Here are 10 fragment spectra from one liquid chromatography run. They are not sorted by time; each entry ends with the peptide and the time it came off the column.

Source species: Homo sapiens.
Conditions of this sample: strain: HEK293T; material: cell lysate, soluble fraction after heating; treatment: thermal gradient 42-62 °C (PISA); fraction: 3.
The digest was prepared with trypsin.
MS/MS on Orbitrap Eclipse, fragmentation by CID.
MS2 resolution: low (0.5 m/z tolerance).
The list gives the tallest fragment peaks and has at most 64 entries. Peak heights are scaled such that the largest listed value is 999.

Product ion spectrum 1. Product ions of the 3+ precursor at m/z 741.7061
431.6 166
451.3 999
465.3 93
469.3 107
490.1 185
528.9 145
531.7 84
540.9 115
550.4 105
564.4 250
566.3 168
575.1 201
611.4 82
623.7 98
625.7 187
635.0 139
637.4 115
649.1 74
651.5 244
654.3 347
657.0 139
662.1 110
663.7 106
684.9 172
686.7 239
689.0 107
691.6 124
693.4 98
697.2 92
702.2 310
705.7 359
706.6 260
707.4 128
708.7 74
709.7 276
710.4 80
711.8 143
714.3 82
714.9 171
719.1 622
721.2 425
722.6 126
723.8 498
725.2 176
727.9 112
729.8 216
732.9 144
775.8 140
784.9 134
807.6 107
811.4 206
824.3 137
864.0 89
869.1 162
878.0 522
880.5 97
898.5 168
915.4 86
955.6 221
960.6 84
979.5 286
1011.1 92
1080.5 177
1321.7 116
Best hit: (+304.21)-C(+57.02)PC(+57.02)SAVTSTGSC(+57.02)SIK(+304.21)
Match probability: 99%
Other possibilities: none in contention
Annotation: 451.3 [y1]; 465.3 [b1]; 528.9 [y7²⁺]; 531.7 [b7-H2O²⁺]; 540.9 [b7²⁺]; 564.4 [y2]; 635.0 [b9²⁺]; 651.5 [y3]; 654.3 [b10-H2O²⁺]; 811.4 [y4]; 878.0 [b14-H2O²⁺]; 898.5 [y5]; 955.6 [y6]; 979.5 [b6]; 1080.5 [b7]
RT (min): 43.5

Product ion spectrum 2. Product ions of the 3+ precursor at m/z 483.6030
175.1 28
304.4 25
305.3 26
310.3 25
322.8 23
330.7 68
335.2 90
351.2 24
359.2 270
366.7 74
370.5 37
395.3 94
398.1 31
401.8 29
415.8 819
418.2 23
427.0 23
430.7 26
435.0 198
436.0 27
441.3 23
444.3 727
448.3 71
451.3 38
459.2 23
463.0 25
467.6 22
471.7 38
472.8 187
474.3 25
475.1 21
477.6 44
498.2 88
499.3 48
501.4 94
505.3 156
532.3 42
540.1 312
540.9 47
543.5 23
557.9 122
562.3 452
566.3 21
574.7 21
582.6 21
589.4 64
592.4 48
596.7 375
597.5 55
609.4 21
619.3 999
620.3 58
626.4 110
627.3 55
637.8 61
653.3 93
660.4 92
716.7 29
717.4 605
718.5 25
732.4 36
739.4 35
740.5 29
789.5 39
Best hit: (+304.21)-GGIGAGLGGGLC(+57.02)R
Match probability: 99%
Other possibilities: none in contention
Annotation: 175.1 [y1]; 310.3 [y6²⁺]; 335.2 [y2]; 359.2 [b6²⁺]; 366.7 [y7²⁺]; 395.3 [y8²⁺]; 415.8 [b7²⁺]; 430.7 [y9²⁺]; 444.3 [b8²⁺]; 448.3 [y3]; 472.8 [b9²⁺]; 501.4 [b10²⁺]; 505.3 [y4]; 532.3 [b3]; 557.9 [b11²⁺]; 562.3 [y5]; 589.4 [b4]; 619.3 [y6]; 620.3 [y6+i]; 660.4 [b5]; 717.4 [b6]; 718.5 [b6+i]; 732.4 [y7]; 789.5 [y8]
RT (min): 50.1

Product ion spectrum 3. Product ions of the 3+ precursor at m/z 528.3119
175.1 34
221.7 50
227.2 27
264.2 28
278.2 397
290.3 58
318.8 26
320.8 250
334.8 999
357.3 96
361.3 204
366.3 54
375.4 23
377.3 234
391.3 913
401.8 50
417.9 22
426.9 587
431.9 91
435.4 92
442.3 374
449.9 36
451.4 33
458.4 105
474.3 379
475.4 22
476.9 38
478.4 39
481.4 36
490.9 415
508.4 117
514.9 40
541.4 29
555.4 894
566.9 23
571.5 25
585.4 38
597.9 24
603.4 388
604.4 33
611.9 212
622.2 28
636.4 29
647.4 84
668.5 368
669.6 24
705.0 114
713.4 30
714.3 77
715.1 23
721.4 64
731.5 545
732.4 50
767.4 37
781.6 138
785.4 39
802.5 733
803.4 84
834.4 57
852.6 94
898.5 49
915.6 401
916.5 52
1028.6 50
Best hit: (+304.21)-HLLIAQELADR
Match probability: 99%
Other possibilities: none in contention
Annotation: 175.1 [y1]; 221.7 [b1²⁺]; 278.2 [b2²⁺]; 290.3 [y2]; 334.8 [b3²⁺]; 357.3 [y6-H2O²⁺]; 361.3 [y3]; 366.3 [y6²⁺]; 391.3 [b4²⁺]; 401.8 [y7²⁺]; 417.9 [b5-H2O²⁺]; 426.9 [b5²⁺]; 442.3 [b1]; 458.4 [y8²⁺]; 474.3 [y4]; 475.4 [y4+i]; 490.9 [b6²⁺]; 514.9 [y9²⁺]; 555.4 [b2 or b7²⁺]; 571.5 [y10²⁺]; 585.4 [y5-H2O]; 603.4 [y5]; 604.4 [y5+i]; 611.9 [b8²⁺]; 647.4 [b9²⁺]; 668.5 [b3]; 669.6 [b3+i]; 705.0 [b10²⁺]; 731.5 [y6]; 732.4 [y6+i]; 781.6 [b4]; 785.4 [y7-NH3]; 802.5 [y7]; 803.4 [y7+i]; 852.6 [b5]; 915.6 [y8]; 916.5 [y8+i]; 1028.6 [y9]
RT (min): 66.4

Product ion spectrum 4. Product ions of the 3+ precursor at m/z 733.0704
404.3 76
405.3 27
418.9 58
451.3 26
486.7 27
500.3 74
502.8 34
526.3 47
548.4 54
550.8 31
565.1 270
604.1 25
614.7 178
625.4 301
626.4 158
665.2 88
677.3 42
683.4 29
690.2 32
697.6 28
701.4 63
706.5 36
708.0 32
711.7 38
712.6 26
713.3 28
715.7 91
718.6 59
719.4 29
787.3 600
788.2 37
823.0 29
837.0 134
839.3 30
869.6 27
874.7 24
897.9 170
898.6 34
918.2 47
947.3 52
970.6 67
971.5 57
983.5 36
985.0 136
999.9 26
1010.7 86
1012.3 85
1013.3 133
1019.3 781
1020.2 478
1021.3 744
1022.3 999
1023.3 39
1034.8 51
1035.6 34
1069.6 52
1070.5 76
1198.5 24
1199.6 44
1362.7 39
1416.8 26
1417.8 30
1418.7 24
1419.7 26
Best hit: (+304.21)-VK(+304.21)YEVTEDVYTSR
Match probability: 99%
Other possibilities: none in contention
Annotation: 404.3 [b1]; 405.3 [b1+i]; 565.1 [b4²⁺]; 614.7 [b5²⁺]; 625.4 [y5]; 626.4 [y5+i]; 665.2 [b6²⁺]; 787.3 [b8²⁺]; 837.0 [b9²⁺]; 869.6 [y7]; 897.9 [y12²⁺]; 918.2 [b10²⁺]; 970.6 [y8]; 1012.3 [b12²⁺]; 1069.6 [y9]; 1198.5 [y10]
RT (min): 61.0

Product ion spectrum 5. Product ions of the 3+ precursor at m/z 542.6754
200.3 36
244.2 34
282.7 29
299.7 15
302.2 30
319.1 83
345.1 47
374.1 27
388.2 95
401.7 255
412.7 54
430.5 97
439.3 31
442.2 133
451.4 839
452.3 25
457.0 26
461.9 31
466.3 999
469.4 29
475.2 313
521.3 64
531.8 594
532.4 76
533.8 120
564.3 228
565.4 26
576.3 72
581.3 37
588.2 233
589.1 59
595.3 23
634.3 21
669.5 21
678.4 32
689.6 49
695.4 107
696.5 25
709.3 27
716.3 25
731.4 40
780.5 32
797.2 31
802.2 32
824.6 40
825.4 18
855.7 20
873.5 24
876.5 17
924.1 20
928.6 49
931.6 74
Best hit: (+304.21)-AVTILEMIK(+304.21)
Match probability: 99%
Other possibilities: none in contention
Annotation: 401.7 [b5²⁺]; 412.7 [y4²⁺]; 451.4 [y1]; 452.3 [y1+i]; 466.3 [b6²⁺]; 469.4 [y5²⁺]; 475.2 [b2]; 531.8 [b7²⁺]; 564.3 [y2]; 565.4 [y2+i]; 588.2 [b8²⁺]; 678.4 [y3-NH3]; 689.6 [b4]; 695.4 [y3]; 696.5 [y3+i]; 824.6 [y4]; 931.6 [b6]
RT (min): 165.6

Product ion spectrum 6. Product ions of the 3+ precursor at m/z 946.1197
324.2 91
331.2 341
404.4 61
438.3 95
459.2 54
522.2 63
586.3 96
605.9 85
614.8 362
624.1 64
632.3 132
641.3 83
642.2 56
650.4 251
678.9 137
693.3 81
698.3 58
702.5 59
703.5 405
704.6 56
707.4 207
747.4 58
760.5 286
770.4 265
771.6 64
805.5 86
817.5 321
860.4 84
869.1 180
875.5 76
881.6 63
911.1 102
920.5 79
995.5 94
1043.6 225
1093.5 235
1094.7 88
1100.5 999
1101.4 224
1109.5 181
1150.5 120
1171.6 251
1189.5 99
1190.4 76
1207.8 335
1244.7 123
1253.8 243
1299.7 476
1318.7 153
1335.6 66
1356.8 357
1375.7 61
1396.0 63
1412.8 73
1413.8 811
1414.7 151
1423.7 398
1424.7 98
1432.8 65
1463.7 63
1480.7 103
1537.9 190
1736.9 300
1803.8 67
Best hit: (+304.21)-VDLAGGPEQGAGGPPEPQQQC(+57.02)QPGAS
Match probability: 99%
Other possibilities: none in contention
Annotation: 331.2 [y4]; 404.4 [b1]; 459.2 [y5]; 586.3 [b9²⁺]; 614.8 [b10²⁺]; 632.3 [b3]; 650.4 [b11²⁺]; 678.9 [b12²⁺]; 698.3 [b13-H2O²⁺]; 703.5 [b4]; 704.6 [b4+i]; 707.4 [b13²⁺]; 747.4 [y7]; 760.5 [b5]; 817.5 [b6]; 869.1 [b16²⁺]; 875.5 [y8]; 1043.6 [b8]; 1100.5 [y10]; 1101.4 [y10+i]; 1109.5 [b20²⁺]; 1171.6 [b9]; 1189.5 [b21²⁺]; 1244.7 [b22-H2O²⁺]; 1253.8 [b22²⁺]; 1299.7 [b11]; 1356.8 [b12]; 1413.8 [b13]; 1414.7 [b13+i]; 1423.7 [y13]; 1424.7 [y13+i]; 1463.7 [y14-NH3]; 1480.7 [y14]; 1537.9 [y15]; 1736.9 [b16]
RT (min): 57.1

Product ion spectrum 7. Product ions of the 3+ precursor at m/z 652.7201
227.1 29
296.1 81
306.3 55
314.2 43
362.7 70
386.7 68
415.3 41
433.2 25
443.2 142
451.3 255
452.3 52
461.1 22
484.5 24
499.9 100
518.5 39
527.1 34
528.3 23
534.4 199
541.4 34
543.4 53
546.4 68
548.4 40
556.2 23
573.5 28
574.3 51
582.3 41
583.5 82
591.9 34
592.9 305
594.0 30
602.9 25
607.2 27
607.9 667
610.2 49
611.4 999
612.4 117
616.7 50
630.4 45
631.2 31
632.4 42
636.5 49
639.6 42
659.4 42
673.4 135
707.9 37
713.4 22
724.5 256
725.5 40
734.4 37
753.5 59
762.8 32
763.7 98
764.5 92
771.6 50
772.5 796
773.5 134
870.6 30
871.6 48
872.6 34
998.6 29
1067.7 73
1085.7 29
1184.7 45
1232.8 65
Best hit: (+304.21)-LQLLPESFIC(+57.02)K(+304.21)
Match probability: 99%
Other possibilities: none in contention
Annotation: 306.3 [y2²⁺]; 451.3 [y1]; 452.3 [y1+i]; 499.9 [b6²⁺]; 528.3 [b2-H2O]; 534.4 [b7-H2O²⁺]; 543.4 [b7²⁺]; 546.4 [b2]; 592.9 [y7²⁺]; 607.9 [b8-H2O²⁺]; 611.4 [y2]; 612.4 [y2+i]; 659.4 [b3]; 673.4 [b9²⁺]; 724.5 [y3]; 725.5 [y3+i]; 753.5 [b10²⁺]; 772.5 [b4]; 773.5 [b4+i]; 871.6 [y4]; 872.6 [y4+i]; 998.6 [b6]; 1067.7 [b7-H2O]; 1085.7 [b7]; 1184.7 [y7]; 1232.8 [b8]
RT (min): 159.2

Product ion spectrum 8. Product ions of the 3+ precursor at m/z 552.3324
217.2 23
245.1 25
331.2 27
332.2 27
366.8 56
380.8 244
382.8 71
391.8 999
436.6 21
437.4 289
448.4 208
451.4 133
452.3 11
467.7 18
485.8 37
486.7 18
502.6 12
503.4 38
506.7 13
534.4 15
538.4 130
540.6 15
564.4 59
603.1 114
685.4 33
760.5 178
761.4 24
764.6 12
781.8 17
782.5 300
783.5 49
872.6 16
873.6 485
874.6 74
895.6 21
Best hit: (+304.21)-MQPVLPFSK(+304.21)
Match probability: 99%
Other possibilities: none in contention
Annotation: 331.2 [b3²⁺]; 380.8 [b4²⁺]; 382.8 [y4-H2O²⁺]; 391.8 [y4²⁺]; 437.4 [b5²⁺]; 448.4 [y5²⁺]; 451.4 [y1]; 452.3 [y1+i]; 485.8 [b6²⁺]; 538.4 [y2]; 564.4 [b2]; 603.1 [b8²⁺]; 685.4 [y3]; 760.5 [b4]; 761.4 [b4+i]; 782.5 [y4]; 783.5 [y4+i]; 873.6 [b5]; 874.6 [b5+i]; 895.6 [y5]
RT (min): 106.1

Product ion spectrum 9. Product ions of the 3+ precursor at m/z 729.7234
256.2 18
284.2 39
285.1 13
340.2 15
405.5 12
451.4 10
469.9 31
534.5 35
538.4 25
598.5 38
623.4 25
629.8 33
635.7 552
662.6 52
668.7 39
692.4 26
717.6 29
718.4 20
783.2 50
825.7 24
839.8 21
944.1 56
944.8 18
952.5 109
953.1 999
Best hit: (+42.01)-AAVPELLQQQEEDRSK(+304.21)
Match probability: 99%
Other possibilities: none in contention
Annotation: 284.2 [b3]; 451.4 [y1]; 469.9 [y5²⁺]; 534.5 [y6²⁺]; 538.4 [y2]; 598.5 [y7²⁺]; 623.4 [b6]; 635.7 [y13³⁺]; 668.7 [y14³⁺]; 692.4 [y15³⁺]; 717.6 [y9-H2O²⁺]; 783.2 [y10²⁺]; 825.7 [b14²⁺]; 839.8 [y11²⁺]; 952.5 [y13²⁺]
RT (min): 82.4

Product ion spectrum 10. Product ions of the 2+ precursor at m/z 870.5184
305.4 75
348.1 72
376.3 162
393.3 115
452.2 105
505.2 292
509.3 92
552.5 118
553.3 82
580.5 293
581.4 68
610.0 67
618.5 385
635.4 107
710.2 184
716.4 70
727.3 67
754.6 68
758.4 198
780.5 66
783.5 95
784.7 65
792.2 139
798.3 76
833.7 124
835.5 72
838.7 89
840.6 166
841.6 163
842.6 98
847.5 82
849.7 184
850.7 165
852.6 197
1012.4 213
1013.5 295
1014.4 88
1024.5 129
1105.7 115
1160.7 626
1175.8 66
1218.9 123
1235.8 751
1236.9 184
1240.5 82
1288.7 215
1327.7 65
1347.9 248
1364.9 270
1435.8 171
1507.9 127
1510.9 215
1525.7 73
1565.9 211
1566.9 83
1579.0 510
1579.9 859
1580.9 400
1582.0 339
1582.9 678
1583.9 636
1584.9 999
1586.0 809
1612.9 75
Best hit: (+304.21)-AEPAK(+304.21)IEAFR
Match probability: 99%
Other possibilities: none in contention
Annotation: 305.4 [y2-NH3]; 348.1 [a1]; 376.3 [b1]; 393.3 [y3]; 505.2 [b2]; 618.5 [y8²⁺]; 635.4 [y5]; 710.2 [b8²⁺]; 783.5 [b9²⁺]; 1105.7 [b5]; 1218.9 [b6]; 1235.8 [y8]; 1236.9 [y8+i]; 1347.9 [b7]; 1364.9 [y9]; 1565.9 [b9]; 1566.9 [b9+i]
RT (min): 50.9